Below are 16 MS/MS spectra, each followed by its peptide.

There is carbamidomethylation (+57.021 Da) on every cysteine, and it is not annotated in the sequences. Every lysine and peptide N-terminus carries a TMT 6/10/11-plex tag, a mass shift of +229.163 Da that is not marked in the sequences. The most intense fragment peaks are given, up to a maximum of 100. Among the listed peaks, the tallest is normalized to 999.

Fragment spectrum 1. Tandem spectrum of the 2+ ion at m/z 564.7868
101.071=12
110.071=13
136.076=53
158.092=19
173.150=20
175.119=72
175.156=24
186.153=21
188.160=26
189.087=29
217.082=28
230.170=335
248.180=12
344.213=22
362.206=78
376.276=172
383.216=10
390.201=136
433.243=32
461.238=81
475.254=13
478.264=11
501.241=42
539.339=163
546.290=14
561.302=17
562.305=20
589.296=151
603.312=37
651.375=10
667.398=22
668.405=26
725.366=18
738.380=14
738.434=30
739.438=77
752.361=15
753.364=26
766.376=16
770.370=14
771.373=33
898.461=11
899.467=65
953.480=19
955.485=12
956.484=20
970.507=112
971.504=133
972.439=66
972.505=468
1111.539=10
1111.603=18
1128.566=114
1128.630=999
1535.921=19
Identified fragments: 136.08 is immonium Y, 158.09 is y1-NH3, 175.12 is y1, 230.17 is tag ion, 344.21 is b1, 475.25 is b2, 546.29 is b3, 603.31 is b4, 738.38 is a5, 766.38 is b5, 1128.57 is prec
First choice: NMAGYSTR (confidence 0.90)
Bonds covered: 6 of 7

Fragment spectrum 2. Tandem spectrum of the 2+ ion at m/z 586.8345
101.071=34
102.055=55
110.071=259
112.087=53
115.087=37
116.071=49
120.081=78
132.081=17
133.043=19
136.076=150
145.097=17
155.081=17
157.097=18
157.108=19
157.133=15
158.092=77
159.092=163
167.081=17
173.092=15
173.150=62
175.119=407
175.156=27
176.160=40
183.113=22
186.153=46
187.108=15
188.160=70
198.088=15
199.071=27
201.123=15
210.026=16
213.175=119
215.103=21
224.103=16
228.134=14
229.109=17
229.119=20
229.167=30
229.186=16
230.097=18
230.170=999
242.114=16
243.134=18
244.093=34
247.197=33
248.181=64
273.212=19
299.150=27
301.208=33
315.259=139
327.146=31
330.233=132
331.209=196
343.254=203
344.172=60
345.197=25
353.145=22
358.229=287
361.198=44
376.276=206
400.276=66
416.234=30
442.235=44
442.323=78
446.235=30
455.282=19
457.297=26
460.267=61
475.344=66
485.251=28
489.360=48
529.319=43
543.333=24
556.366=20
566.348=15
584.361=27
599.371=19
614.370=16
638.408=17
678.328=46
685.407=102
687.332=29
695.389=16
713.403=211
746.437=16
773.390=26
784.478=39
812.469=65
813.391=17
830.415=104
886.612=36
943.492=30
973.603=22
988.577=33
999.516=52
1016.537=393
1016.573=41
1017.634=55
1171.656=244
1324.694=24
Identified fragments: 102.06 is immonium E, 112.09 is immonium R-NH3, 157.11 is y1-H2O, 158.09 is y1-NH3, 159.09 is immonium W, 175.12 is y1, 224.10 is GPS-H2O internal, 230.17 is tag ion, 242.11 is GPS internal, 315.26 is a1, 343.25 is b1, 344.17 is y2-NH3, 361.20 is y2, 400.28 is b2, 460.27 is y3, 556.37 is a4, 566.35 is b4-H2O, 584.36 is b4, 685.41 is a5, 695.39 is b5-H2O, 713.40 is b5, 773.39 is y6, 784.48 is a6, 812.47 is b6, 813.39 is y7-NH3, 830.42 is y7
First choice: LGPSEVWR (confidence 0.98)
Bonds covered: 6 of 7

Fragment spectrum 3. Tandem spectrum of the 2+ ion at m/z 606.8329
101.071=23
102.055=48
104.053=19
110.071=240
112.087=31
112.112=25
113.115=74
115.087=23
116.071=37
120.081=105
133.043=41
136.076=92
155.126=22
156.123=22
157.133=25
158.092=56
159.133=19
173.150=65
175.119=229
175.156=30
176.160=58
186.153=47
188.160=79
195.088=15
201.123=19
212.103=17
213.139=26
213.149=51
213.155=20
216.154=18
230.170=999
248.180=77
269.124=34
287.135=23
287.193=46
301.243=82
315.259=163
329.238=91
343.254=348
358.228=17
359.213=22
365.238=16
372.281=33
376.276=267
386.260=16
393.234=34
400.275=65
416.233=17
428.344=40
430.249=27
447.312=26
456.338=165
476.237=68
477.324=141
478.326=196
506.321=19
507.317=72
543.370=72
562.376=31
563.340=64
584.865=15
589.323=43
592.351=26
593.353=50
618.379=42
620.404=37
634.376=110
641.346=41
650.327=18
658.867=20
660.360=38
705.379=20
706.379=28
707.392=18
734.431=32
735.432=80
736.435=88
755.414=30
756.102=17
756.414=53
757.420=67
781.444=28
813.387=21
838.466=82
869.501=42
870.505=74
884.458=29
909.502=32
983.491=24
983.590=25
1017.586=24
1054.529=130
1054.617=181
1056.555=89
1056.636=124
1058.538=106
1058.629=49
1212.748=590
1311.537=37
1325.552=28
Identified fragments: 102.06 is immonium E, 112.09 is immonium R-NH3, 120.08 is immonium F, 136.08 is immonium Y, 158.09 is y1-NH3, 175.12 is y1, 230.17 is tag ion, 287.14 is y2-NH3, 287.19 is b1, 372.28 is a2, 400.28 is b2, 563.34 is b3, 634.38 is b4, 650.33 is y6, 781.44 is b5, 813.39 is y7, 838.47 is b6, 909.50 is b7
First choice: GLYAFGAER (confidence 0.90)
Bonds covered: 8 of 8

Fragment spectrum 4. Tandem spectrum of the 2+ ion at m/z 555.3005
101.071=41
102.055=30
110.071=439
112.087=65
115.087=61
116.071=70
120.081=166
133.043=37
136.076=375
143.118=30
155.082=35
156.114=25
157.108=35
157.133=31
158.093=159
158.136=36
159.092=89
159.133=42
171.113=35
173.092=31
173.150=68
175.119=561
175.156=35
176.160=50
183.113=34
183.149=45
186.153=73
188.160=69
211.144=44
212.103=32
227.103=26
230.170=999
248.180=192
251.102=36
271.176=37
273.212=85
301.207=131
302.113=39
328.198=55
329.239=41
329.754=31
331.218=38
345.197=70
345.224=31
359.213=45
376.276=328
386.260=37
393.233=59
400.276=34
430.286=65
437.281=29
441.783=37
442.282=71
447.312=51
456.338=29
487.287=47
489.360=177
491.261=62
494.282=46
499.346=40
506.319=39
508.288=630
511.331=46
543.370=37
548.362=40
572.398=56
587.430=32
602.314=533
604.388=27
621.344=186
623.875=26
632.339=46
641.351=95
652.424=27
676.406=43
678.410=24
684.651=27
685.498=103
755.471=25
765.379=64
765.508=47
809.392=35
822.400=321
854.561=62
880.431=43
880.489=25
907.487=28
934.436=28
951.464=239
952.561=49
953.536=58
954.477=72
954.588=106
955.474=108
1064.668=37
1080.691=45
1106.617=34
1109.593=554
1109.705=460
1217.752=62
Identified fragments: 112.09 is immonium R-NH3, 136.08 is immonium Y, 157.11 is y1-H2O, 158.09 is y1-NH3, 159.09 is immonium W, 175.12 is y1, 230.17 is tag ion, 271.18 is y2-NH3, 273.21 is a1, 301.21 is b1, 328.20 is y3-NH3, 345.22 is y3, 487.29 is b2, 491.26 is y4-NH3, 508.29 is y4, 602.31 is b3, 765.38 is b4, 809.39 is y6, 822.40 is b5, 1109.59 is prec
First choice: AWDYGIR (confidence 0.95)
Bonds covered: 6 of 6

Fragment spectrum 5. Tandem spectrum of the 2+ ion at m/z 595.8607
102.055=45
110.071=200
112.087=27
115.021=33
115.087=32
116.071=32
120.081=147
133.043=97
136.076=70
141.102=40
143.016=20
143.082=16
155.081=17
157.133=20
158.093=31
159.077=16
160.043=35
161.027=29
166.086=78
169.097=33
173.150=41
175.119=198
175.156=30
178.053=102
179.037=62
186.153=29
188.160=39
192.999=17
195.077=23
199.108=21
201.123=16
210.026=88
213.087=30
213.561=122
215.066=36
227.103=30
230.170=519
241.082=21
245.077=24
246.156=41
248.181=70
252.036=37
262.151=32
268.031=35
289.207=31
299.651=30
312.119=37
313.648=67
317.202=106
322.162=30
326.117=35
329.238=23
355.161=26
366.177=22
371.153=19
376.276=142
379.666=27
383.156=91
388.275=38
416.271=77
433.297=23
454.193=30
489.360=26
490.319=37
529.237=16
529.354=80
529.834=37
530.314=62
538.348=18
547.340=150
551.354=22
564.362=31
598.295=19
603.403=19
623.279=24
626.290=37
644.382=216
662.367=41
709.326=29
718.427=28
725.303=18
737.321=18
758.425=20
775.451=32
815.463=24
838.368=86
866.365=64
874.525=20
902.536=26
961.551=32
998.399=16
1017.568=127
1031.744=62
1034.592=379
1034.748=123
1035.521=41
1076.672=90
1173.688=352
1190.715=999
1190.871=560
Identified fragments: 230.17 is tag ion, 289.21 is a1, 317.20 is b1, 388.28 is a2, 416.27 is b2, 490.32 is y2, 529.35 is b3, 529.83 is b6²⁺, 530.31 is y3-NH3, 547.34 is y3, 644.38 is b4, 662.37 is y4, 758.43 is y5-NH3, 775.45 is y5, 874.53 is y6, 1190.72 is prec
First choice: SVLDGKN (confidence 0.90)
Bonds covered: 6 of 6

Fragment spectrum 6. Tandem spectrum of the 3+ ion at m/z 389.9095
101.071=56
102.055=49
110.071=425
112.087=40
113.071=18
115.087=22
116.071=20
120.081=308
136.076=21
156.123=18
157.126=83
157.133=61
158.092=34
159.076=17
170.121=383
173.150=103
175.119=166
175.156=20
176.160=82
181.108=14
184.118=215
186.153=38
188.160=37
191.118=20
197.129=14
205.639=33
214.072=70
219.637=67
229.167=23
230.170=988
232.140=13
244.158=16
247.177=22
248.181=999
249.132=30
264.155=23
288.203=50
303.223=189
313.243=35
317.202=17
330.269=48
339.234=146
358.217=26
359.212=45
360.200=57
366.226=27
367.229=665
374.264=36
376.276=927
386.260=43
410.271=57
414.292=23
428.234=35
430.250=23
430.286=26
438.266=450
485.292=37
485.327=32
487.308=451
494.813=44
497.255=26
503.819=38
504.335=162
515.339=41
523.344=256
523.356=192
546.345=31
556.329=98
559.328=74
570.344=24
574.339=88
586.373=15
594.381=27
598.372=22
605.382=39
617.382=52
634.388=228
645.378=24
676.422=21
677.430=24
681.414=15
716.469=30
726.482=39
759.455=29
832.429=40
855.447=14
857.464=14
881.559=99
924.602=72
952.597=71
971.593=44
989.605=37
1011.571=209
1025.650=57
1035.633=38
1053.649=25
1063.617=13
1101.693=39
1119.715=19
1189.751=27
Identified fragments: 120.08 is immonium F, 230.17 is tag ion, 317.20 is b1, 376.28 is y1, 430.29 is b2, 487.31 is b3, 523.34 is y2, 546.35 is a4, 556.33 is b4-H2O, 574.34 is b4, 594.38 is y3, 617.38 is a5, 645.38 is b5, 681.41 is y4
First choice: SLGSAFK (confidence 0.98)
Bonds covered: 6 of 6

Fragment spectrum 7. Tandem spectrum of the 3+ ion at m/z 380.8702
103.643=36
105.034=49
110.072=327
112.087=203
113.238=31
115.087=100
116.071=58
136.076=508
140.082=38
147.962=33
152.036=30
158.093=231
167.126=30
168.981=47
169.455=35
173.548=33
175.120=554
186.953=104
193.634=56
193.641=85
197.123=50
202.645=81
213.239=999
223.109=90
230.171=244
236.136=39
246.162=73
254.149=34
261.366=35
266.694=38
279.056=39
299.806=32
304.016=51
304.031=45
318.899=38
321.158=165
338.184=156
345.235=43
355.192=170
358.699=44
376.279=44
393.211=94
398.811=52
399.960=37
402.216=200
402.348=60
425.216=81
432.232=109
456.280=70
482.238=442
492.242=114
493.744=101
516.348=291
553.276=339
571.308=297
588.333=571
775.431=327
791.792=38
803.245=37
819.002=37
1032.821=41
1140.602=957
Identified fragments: 112.09 is immonium R-NH3, 136.08 is immonium Y, 158.09 is y1-NH3, 175.12 is y1, 193.64 is b1²⁺, 230.17 is tag ion, 321.16 is y2-NH3, 338.18 is y2, 358.70 is b5²⁺, 393.21 is b6-H2O²⁺, 402.22 is b6²⁺, 425.22 is y3, 456.28 is b2-NH3, 482.24 is y4, 553.28 is y5, 571.31 is b3-NH3, 588.33 is b3, 1140.60 is prec
First choice: RSDAGSYR (confidence 0.99)
Bonds covered: 6 of 7

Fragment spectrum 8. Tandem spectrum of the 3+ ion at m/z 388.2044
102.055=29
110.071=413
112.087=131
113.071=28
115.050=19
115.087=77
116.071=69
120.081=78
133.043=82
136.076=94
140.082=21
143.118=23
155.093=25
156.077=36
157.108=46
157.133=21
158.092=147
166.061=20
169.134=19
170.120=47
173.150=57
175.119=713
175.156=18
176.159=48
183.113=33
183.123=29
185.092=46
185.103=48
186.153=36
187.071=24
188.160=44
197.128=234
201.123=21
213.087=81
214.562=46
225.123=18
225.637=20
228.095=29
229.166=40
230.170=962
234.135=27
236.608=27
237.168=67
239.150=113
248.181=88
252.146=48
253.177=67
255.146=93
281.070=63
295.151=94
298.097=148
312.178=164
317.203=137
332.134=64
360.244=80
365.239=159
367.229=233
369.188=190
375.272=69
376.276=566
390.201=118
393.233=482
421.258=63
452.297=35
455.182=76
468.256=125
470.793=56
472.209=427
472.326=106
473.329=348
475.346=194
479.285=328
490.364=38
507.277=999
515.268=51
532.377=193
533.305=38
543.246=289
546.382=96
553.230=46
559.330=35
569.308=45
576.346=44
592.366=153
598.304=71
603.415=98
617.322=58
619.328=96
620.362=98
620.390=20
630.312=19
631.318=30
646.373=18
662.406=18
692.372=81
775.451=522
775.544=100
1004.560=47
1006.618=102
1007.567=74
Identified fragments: 110.07 is immonium H, 112.09 is immonium R-NH3, 133.04 is immonium C(cam), 136.08 is immonium Y, 157.11 is y1-H2O, 158.09 is y1-NH3, 175.12 is y1, 228.10 is y3-NH3²⁺, 230.17 is tag ion, 236.61 is y3²⁺, 295.15 is y2-NH3, 312.18 is y2, 365.24 is a1, 393.23 is b1, 455.18 is y3-NH3, 472.21 is y3, 479.29 is a2, 507.28 is b2, 543.25 is y4, 592.37 is a3, 620.36 is b3
First choice: YNLACHR (confidence 0.98)
Bonds covered: 6 of 6

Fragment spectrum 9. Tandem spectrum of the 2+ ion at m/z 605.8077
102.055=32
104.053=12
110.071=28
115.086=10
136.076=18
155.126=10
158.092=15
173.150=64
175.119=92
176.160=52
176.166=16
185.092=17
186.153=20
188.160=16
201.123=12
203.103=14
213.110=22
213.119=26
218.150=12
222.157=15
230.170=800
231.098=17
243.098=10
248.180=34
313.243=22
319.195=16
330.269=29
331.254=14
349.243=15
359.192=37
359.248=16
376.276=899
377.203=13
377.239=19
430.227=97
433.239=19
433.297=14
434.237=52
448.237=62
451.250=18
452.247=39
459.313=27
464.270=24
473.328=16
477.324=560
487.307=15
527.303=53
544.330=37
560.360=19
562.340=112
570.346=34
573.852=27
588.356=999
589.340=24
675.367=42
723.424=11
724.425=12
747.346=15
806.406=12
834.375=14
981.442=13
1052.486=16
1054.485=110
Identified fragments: 102.06 is immonium E, 104.05 is immonium M, 158.09 is y1-NH3, 175.12 is y1, 230.17 is tag ion, 349.24 is a1, 377.24 is b1, 464.27 is b2, 675.37 is b4, 747.35 is y6, 806.41 is b5, 834.38 is y7
First choice: FSPNMTER (confidence 0.90)
Bonds covered: 5 of 7

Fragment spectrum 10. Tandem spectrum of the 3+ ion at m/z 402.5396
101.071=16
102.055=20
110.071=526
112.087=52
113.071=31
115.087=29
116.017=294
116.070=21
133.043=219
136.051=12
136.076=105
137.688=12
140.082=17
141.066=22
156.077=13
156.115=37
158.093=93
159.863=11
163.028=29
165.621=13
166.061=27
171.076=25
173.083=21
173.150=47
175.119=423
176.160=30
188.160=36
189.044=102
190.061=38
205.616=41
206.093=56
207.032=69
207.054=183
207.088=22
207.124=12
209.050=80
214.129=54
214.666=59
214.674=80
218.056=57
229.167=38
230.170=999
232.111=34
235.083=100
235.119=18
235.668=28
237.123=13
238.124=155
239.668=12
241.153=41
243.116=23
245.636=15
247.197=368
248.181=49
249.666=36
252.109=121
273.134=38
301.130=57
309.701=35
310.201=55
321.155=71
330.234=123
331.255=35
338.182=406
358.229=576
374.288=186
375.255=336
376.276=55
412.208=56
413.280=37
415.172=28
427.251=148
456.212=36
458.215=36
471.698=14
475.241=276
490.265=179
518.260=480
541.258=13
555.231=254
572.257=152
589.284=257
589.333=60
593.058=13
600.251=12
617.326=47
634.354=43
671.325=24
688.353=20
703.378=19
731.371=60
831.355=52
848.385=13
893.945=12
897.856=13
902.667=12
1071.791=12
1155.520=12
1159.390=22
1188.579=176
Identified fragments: 101.07 is immonium Q, 110.07 is immonium H, 112.09 is immonium R-NH3, 133.04 is immonium C(cam), 136.08 is immonium Y, 158.09 is y1-NH3, 175.12 is y1, 230.17 is tag ion, 238.12 is y3²⁺, 252.11 is NH internal, 273.13 is HY-CO internal, 301.13 is HY internal, 321.16 is y2-NH3, 330.23 is a1, 338.18 is y2, 358.23 is b1, 415.17 is NHY internal, 458.22 is y3-NH3, 475.24 is y3, 490.27 is a2, 518.26 is b2, 572.26 is y4-NH3, 589.28 is y4, 589.33 is a3, 617.33 is b3, 671.33 is y5-NH3, 688.35 is y5, 703.38 is a4, 731.37 is b4, 831.36 is y6-NH3, 848.39 is y6
First choice: QCVNHYR (confidence 0.99)
Bonds covered: 6 of 6

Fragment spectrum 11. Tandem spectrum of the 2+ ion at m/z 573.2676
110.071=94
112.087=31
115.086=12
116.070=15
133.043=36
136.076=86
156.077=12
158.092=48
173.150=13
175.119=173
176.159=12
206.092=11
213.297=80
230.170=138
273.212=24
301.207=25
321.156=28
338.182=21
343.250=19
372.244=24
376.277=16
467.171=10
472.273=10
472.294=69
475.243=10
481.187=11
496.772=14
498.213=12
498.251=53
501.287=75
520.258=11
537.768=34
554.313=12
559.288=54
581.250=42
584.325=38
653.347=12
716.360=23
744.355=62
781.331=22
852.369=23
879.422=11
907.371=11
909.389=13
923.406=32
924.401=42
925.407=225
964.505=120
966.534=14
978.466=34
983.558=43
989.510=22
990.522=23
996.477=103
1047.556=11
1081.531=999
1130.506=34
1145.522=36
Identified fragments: 112.09 is immonium R-NH3, 133.04 is immonium C(cam), 136.08 is immonium Y, 158.09 is y1-NH3, 175.12 is y1, 230.17 is tag ion, 273.21 is a1, 301.21 is b1, 321.16 is y2-NH3, 338.18 is y2, 372.24 is b2, 481.19 is y3-NH3, 498.21 is y3, 501.29 is b3, 581.25 is y4-CH4SO, 584.33 is b4-CH4SO, 744.36 is b5-CH4SO, 781.33 is y6-CH4SO, 1145.52 is prec
First choice: AAEM[+15.9949]CYR (confidence 0.98)
Bonds covered: 6 of 6

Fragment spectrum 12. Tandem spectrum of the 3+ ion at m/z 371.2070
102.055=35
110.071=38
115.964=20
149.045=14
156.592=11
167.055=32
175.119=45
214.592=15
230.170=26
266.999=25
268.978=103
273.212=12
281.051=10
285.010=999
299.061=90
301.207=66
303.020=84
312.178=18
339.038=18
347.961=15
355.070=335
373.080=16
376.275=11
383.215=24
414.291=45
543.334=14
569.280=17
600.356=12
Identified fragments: 102.06 is immonium E, 110.07 is immonium H, 156.59 is y2²⁺, 175.12 is y1, 230.17 is tag ion, 273.21 is a1, 301.21 is b1, 312.18 is y2, 383.22 is y3, 414.29 is b2, 543.33 is b3, 569.28 is y5, 600.36 is b4
First choice: ALEGEAHR (confidence 0.90)
Bonds covered: 7 of 7

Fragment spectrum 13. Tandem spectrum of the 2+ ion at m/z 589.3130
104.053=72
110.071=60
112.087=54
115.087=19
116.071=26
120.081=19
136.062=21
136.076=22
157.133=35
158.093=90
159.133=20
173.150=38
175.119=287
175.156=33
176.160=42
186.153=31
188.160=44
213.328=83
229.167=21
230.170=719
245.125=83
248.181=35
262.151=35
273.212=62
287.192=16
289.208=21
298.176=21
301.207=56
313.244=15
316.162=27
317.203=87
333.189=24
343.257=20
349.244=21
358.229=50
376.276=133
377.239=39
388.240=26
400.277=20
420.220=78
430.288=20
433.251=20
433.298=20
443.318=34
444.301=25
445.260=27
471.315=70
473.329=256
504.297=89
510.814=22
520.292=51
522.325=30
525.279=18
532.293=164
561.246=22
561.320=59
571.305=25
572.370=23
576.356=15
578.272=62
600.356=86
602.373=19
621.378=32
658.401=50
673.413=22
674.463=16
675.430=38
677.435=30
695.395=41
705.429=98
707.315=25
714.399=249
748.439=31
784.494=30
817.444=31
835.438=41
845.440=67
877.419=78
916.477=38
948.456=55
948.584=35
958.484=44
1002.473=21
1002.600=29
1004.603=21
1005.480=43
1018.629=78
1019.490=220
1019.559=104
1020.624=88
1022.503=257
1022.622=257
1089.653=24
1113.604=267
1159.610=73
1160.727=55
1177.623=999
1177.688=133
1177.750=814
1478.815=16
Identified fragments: 104.05 is immonium M, 112.09 is immonium R-NH3, 158.09 is y1-NH3, 175.12 is y1, 230.17 is tag ion, 245.13 is y2-NH3, 262.15 is y2, 273.21 is a1, 301.21 is b1, 316.16 is y3-NH3, 333.19 is y3, 358.23 is b2, 443.32 is a3, 471.32 is b3, 561.25 is y5-NH3, 578.27 is y5, 600.36 is b4, 707.32 is y6, 714.40 is b5, 817.44 is a6, 845.44 is b6, 877.42 is y8, 916.48 is b7, 1177.62 is prec
First choice: AGLENMASR (confidence 0.99)
Bonds covered: 8 of 8

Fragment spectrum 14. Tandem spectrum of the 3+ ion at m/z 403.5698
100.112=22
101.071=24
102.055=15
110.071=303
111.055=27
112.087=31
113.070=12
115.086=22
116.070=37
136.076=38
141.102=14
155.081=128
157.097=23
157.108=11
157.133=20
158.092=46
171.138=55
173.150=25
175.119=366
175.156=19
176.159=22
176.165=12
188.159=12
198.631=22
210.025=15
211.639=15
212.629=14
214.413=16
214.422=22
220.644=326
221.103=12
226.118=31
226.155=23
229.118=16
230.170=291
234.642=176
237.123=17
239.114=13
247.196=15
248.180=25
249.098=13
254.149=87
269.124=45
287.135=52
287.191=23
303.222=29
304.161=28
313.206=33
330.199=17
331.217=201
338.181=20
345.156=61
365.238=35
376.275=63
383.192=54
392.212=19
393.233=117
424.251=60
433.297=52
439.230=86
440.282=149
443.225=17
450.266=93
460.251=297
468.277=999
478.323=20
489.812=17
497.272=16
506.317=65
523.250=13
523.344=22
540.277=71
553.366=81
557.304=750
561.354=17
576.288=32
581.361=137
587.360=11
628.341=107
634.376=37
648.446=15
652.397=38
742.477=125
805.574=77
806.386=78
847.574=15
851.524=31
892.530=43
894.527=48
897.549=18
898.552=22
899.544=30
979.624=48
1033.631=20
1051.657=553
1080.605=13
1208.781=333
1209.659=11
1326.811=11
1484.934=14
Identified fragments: 102.06 is immonium E, 110.07 is immonium H, 112.09 is immonium R-NH3, 155.08 is PG internal, 157.10 is GV internal, 157.11 is y1-H2O, 158.09 is y1-NH3, 175.12 is y1, 226.12 is APG internal, 229.12 is VE internal, 230.17 is tag ion, 234.64 is b2²⁺, 254.15 is PGV internal, 287.14 is y2-NH3, 303.22 is a1, 304.16 is y2, 331.22 is b1, 383.19 is PGVE internal, 440.28 is a2, 443.23 is y4-NH3, 450.27 is b2-H2O, 460.25 is y4, 468.28 is b2, 540.28 is y5-NH3, 553.37 is a3, 557.30 is y5, 581.36 is b3, 628.34 is y6, 652.40 is b4
First choice: THLAPGVER (confidence 0.99)
Bonds covered: 7 of 8

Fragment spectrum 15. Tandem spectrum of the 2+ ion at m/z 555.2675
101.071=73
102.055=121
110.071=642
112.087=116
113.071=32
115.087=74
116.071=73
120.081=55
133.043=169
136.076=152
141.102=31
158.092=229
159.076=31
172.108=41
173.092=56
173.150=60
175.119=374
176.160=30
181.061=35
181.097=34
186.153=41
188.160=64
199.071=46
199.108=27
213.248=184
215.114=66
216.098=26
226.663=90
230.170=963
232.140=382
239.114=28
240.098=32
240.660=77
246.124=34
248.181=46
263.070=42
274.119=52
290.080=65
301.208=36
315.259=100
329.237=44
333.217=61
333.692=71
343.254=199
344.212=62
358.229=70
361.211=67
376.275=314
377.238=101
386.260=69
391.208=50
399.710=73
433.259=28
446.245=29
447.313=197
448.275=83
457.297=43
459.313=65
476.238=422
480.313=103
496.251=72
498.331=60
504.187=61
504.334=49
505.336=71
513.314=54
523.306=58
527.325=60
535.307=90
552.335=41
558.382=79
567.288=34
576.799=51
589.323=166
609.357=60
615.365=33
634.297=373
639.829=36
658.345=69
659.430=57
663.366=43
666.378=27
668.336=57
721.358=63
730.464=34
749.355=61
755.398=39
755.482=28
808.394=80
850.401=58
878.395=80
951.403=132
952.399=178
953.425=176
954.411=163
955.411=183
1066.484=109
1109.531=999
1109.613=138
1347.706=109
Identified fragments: 102.06 is immonium E, 112.09 is immonium R-NH3, 133.04 is immonium C(cam), 158.09 is y1-NH3, 175.12 is y1, 215.11 is y2-NH3, 230.17 is tag ion, 232.14 is y2, 333.22 is a1, 361.21 is b1, 476.24 is b2, 504.19 is y4-NH3, 589.32 is b3, 634.30 is y5, 721.36 is a4, 749.36 is b4, 850.40 is a5, 878.40 is b5, 1109.53 is prec
First choice: MDICEGR (confidence 0.95)
Bonds covered: 6 of 6

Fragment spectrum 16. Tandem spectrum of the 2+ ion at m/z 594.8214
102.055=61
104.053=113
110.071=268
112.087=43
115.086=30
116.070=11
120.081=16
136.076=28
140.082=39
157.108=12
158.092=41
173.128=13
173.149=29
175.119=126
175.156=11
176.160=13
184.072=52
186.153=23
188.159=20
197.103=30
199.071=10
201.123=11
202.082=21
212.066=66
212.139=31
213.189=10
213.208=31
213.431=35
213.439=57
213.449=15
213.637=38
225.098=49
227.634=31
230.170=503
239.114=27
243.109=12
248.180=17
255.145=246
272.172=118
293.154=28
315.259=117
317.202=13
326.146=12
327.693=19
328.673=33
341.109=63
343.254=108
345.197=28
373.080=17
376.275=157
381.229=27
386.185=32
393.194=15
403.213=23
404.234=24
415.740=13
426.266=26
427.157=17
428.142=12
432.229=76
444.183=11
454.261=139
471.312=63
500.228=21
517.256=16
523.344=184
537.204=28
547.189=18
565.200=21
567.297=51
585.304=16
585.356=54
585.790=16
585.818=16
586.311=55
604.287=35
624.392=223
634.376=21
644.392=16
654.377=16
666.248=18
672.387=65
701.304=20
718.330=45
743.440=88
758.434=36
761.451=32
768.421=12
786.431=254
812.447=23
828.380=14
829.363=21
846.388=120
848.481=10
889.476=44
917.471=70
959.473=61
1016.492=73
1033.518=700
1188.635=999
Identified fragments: 104.05 is immonium M, 112.09 is immonium R-NH3, 157.11 is y1-H2O, 158.09 is y1-NH3, 175.12 is y1, 230.17 is tag ion, 255.15 is y2-NH3, 272.17 is y2, 315.26 is a1, 343.25 is b1, 386.19 is y3-NH3, 403.21 is y3, 444.18 is QNSN internal, 471.31 is b2, 500.23 is y4-NH3, 517.26 is y4, 585.36 is b3, 585.82 is prec-H2O²⁺, 586.31 is prec-NH3²⁺, 604.29 is y5, 644.39 is a4, 654.38 is b4-H2O, 672.39 is b4, 701.30 is y6-NH3, 718.33 is y6, 758.43 is a5, 768.42 is b5-H2O, 786.43 is b5, 828.38 is y7-H2O, 829.36 is y7-NH3, 846.39 is y7, 889.48 is a6, 917.47 is b6, 1188.64 is prec
First choice: IQNSNMPR (confidence 0.99)
Bonds covered: 7 of 7

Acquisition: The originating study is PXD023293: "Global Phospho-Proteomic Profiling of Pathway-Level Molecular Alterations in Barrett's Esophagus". Sample source (organism): Homo sapiens. Peptides were generated by digestion with trypsin. The experiment used Q Exactive HF-X as its mass spectrometer. Where isotope peaks gave a fragment's charge, it was converted to its singly charged m/z.